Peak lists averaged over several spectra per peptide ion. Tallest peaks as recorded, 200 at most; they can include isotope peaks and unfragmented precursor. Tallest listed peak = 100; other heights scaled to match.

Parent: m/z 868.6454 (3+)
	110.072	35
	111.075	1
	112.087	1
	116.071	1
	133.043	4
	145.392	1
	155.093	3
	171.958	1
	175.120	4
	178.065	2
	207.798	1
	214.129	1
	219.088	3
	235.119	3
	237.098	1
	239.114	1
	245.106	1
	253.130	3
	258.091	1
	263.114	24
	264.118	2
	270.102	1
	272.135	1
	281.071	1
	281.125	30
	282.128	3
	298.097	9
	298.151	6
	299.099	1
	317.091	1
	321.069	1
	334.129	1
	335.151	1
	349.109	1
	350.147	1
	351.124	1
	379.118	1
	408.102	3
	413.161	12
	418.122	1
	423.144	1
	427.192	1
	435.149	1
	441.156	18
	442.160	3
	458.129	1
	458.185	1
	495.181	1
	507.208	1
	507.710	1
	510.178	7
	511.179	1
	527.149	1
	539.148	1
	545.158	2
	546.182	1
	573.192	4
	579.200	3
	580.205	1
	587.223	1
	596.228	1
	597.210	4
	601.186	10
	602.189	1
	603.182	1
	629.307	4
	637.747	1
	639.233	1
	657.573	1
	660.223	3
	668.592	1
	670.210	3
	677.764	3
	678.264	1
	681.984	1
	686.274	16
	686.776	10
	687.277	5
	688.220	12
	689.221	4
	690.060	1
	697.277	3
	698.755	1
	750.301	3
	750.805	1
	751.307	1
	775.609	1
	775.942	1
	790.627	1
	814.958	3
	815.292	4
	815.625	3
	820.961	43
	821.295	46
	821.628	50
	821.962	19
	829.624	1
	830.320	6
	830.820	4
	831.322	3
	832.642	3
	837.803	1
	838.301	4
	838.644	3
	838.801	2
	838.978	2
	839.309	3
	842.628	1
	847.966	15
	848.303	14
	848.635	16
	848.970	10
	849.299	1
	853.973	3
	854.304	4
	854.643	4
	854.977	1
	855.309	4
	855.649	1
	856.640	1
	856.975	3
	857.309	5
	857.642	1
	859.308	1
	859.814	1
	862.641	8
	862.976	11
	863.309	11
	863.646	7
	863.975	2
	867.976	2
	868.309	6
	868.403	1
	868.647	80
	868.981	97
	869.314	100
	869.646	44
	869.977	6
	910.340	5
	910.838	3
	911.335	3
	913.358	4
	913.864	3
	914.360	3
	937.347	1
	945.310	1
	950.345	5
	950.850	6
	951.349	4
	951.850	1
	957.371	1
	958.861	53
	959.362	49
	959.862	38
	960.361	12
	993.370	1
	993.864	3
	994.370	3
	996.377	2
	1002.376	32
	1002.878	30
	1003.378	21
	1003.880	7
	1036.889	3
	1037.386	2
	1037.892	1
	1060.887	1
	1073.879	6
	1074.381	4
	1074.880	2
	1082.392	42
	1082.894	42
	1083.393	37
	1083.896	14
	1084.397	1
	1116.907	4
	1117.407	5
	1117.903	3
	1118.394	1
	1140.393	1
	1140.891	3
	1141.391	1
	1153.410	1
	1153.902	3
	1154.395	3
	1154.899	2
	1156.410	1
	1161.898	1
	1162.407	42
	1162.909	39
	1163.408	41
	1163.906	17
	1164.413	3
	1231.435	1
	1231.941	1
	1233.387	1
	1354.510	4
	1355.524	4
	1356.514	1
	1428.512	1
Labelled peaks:
175.12,y1 +R
335.15,y2 +C(+57.02)
495.18,y3 +C(+57.02)
596.23,y4 +T
697.28,y5 +T
427.19,y6++ +R
507.21,y7++ +C(+57.02)
587.22,y8++ +C(+57.02)
637.75,y9++ +T
686.27,y10++ +P
750.30,y11++ +Q
830.32,y12++ +C(+57.02)
910.34,y13++ +C(+57.02)
958.86,y14++ +P
1002.38,y15++ +S
1082.39,y16++ +C(+57.02)
1162.41,y17++ +C(+57.02)
820.96,y18+++ +H
281.13,b2 +(+42.01)-TH
441.16,b3 +C(+57.02)
601.19,b4 +C(+57.02)
688.22,b5 +S
945.31,b7 +PC(+57.02)
1233.39,b9 +C(+57.02)Q
579.20,y4-NH3
996.38,y7-NH3
1156.41,y8-NH3
1354.51,y10-NH3
677.76,y10-NH3++
950.35,y14-NH3++
993.37,y15-H2O++
993.86,y15-NH3++
1073.88,y16-NH3++
1153.41,y17-H2O++
1153.90,y17-NH3++
263.11,b2-H2O
423.14,b3-H2O
670.21,b5-H2O
116.07,a1
253.13,a2
413.16,a3
573.19,a4
660.22,a5
862.64,precursor-H2O+++
868.65,precursor+++
258.09,int PC(+57.02)
270.10,int HC(+57.02)-CO
298.10,int HC(+57.02)
321.07,int C(+57.02)C(+57.02)
408.10,int C(+57.02)C(+57.02)S
418.12,int PC(+57.02)C(+57.02)
458.13,int HC(+57.02)C(+57.02)
545.16,int HC(+57.02)C(+57.02)S
546.18,int PC(+57.02)C(+57.02)Q
110.07,immonium H
112.09,immonium R-NH3
133.04,immonium C(cam)
111.08,immonium H iso1
264.12,b2-H2O iso1
282.13,b2 iso1
299.10,int HC(+57.02) iso1
442.16,b3 iso1
507.71,y7++ iso1
580.21,y4-NH3 iso1
602.19,b4 iso1
603.18,b4 iso2
678.26,y10-NH3++ iso1
686.78,y10++ iso1
687.28,y10++ iso2
689.22,b5 iso1
750.81,y11++ iso1
751.31,y11++ iso2
821.30,y18+++ iso1
821.63,y18+++ iso2
821.96,y18+++ iso3
830.82,y12++ iso1
831.32,y12++ iso2
862.98,precursor-H2O+++ iso1
863.31,precursor-H2O+++ iso2
863.65,precursor-H2O+++ iso3
868.98,precursor+++ iso1
869.31,precursor+++ iso2
869.65,precursor+++ iso3
910.84,y13++ iso1
911.34,y13++ iso2
950.85,y14-NH3++ iso1
951.35,y14-NH3++ iso2
951.85,y14-NH3++ iso3
959.36,y14++ iso1
959.86,y14++ iso2
960.36,y14++ iso3
994.37,y15-NH3++ iso1
1002.88,y15++ iso1
1003.38,y15++ iso2
1003.88,y15++ iso3
1074.38,y16-NH3++ iso1
1074.88,y16-NH3++ iso2
1082.89,y16++ iso1
1083.39,y16++ iso2
1083.90,y16++ iso3
1154.40,y17-NH3++ iso1
1154.90,y17-NH3++ iso2
1162.91,y17++ iso1
1163.41,y17++ iso2
1163.91,y17++ iso3
1355.52,y10-NH3 iso1
1356.51,y10-NH3 iso2
Possible sequences:
#1 (+42.01)-THC(+57.02)C(+57.02)SPC(+57.02)C(+57.02)QPTC(+57.02)C(+57.02)RTTC(+57.02)C(+57.02)R: 99%
Molecular formula: C94H154N36O35S8
Theoretical neutral mass: 2602.9143 Da
Cleavages seen: 18 of 18
Residues the ladder does not order: none

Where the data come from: In terms of species, the sample is from Homo sapiens. Fragment ions were generated by HCD.